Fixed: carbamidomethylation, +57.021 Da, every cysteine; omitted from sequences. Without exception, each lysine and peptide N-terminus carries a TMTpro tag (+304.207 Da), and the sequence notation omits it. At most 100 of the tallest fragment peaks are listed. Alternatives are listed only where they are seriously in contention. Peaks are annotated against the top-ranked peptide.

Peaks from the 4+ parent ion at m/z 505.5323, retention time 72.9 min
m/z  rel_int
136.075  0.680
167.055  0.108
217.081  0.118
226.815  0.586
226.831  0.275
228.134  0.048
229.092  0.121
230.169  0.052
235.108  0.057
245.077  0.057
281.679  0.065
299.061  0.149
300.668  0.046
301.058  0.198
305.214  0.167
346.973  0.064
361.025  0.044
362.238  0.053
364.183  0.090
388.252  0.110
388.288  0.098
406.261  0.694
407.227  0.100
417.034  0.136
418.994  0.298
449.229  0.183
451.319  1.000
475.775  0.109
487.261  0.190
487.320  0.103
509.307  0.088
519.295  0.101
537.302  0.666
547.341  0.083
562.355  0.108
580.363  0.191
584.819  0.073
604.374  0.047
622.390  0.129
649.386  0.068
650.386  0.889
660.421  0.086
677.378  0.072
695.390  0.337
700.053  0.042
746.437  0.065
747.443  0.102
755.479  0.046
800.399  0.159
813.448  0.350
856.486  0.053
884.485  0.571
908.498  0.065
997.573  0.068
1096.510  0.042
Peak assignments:
| m/z | ion |
|---|---|
| 136.08 | Imm-Y |
| 217.08 | int(DE-CO) |
| 228.13 | int(IN) |
| 229.09 | int(NGG) |
| 235.11 | int(YA) |
| 245.08 | int(DE) |
| 281.68 | y2-H2O++ |
| 305.21 | tag ion |
| 406.26 | b1 |
| 451.32 | y1 |
| 509.31 | a2 |
| 519.30 | b2-H2O |
| 537.30 | b2 |
| 562.36 | y2-H2O |
| 580.36 | y2 |
| 622.39 | a3 |
| 650.39 | b3 |
| 677.38 | y3-H2O |
| 695.39 | y3 |
| 813.45 | b4 |
| 856.49 | a5 |
| 884.49 | b5 |
| 908.50 | y6 |
| 997.57 | b6 |
Rank 1: TMLYAINGGVDEK
Estimated probability: 99%
Other candidates: none
Modified residues: only the fixed ones
Chemical formula: C77[13C]14H149N17[15N]4O27S
Calculated mass: 2018.1004 Da
Precursor mass error: -0.1 ppm
Explained intensity: 64%
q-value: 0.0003

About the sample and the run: The peptides result from digestion with trypsin. What were the spectra measured on? Orbitrap Fusion Lumos.